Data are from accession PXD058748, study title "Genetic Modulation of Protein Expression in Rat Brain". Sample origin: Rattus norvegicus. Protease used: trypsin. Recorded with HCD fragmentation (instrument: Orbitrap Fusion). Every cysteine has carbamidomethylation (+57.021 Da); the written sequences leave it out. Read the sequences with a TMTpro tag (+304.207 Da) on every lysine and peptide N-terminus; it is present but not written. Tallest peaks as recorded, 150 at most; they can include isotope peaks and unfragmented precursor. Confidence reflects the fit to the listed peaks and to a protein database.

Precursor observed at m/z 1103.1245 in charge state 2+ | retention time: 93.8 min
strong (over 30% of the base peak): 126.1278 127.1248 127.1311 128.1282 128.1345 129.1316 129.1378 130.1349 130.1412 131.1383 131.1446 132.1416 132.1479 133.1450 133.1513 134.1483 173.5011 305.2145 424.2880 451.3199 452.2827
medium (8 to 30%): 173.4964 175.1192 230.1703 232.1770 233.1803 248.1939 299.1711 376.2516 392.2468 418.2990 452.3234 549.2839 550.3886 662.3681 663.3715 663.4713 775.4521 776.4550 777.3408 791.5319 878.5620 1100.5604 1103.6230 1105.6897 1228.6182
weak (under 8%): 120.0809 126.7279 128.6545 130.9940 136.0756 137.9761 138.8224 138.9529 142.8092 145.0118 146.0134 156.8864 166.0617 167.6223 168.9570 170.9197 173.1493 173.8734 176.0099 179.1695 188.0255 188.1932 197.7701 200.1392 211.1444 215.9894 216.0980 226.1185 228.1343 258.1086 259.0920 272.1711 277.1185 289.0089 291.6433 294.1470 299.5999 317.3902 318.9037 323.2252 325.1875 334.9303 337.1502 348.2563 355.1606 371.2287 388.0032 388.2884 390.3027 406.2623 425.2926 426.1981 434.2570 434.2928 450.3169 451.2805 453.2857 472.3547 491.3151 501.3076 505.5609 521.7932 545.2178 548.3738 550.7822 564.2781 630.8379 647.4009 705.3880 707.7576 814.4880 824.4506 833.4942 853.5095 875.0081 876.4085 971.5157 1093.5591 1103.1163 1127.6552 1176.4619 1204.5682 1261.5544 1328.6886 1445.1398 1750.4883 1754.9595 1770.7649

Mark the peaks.
* 451.3199 = y1 +K
* 550.3886 = y2 +V
* 663.4713 = y3 +L
* 791.5319 = y4 +Q
* 878.5620 = y5 +S
* 1105.6897 = y7 +QV
* 452.2827 = b1 +F
* 824.4506 = b5
* 971.5157 = b6 +F
* 1100.5604 = b7 +E
* 1228.6182 = b8 +Q
* 434.2928 = y1-17
* 705.3880 = b4-18
* 424.2880 = a1
* 120.0809 = immonium F
* 305.2145 = intact tag
* 126.1278 = tag reporter
* 127.1248 = tag reporter
* 127.1311 = tag reporter
* 128.1282 = tag reporter
* 128.1345 = tag reporter
* 129.1316 = tag reporter
* 129.1378 = tag reporter
* 130.1349 = tag reporter
* 130.1412 = tag reporter
* 131.1383 = tag reporter
* 131.1446 = tag reporter
* 132.1416 = tag reporter
* 132.1479 = tag reporter
* 133.1450 = tag reporter
* 133.1513 = tag reporter
* 134.1483 = tag reporter
* 425.2926 = a1 13C
* 452.3234 = y1 13C
* 453.2857 = b1 13C

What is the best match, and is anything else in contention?
#1 FPSSTFEQVSQLVK | 99%

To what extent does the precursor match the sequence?
The error is +0.3 ppm relative to the theoretical m/z of 1103.1242.

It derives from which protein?
Vitamin D-binding protein (Gc, P04276), residues 52 to 65.

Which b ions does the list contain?
b1, b5, b6, b7 and b8.

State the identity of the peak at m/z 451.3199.
Assignment for m/z 451.3199: y1, i.e. the last residue (K), charge 1+.